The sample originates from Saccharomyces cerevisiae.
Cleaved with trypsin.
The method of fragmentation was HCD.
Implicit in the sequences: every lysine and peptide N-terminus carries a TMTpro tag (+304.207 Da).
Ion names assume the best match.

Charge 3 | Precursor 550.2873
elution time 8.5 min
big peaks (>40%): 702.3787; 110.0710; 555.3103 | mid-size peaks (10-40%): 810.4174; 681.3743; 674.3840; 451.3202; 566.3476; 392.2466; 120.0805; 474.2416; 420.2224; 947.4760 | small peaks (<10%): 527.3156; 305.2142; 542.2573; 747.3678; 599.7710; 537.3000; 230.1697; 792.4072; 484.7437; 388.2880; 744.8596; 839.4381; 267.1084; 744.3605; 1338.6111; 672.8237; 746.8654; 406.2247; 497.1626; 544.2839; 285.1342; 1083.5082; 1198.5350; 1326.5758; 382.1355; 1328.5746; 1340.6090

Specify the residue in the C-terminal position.
The residue is lysine (K).

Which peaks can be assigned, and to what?
- 702.38: b3
- 110.07: immonium H
- 555.31: b2
- 810.42: y4
- 681.37: y3
- 674.38: a3
- 451.32: y1
- 566.35: y2
- 392.25: b1
- 120.08: immonium F
- 474.24: y5++
- 420.22: b4++
- 947.48: y5
- 527.32: a2
- 305.21: intact tag
- 542.26: b6++
- 599.77: b7++
- 537.30: b2-H2O
- 792.41: y4-H2O
- 484.74: b5++
- 839.44: b4
- 267.11: internal HE
- 497.16: internal HEDD
- 544.28: parent-H2O+++
- 285.13: internal FH
- 1083.51: b6
- 1198.54: b7
- 382.14: internal HED

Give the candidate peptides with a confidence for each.
SYFHEDDK (99%)

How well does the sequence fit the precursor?
m/z calculated: 550.2869. Resulting error: +0.7 ppm.

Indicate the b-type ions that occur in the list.
b1, b2, b3, b4, b5, b6 and b7.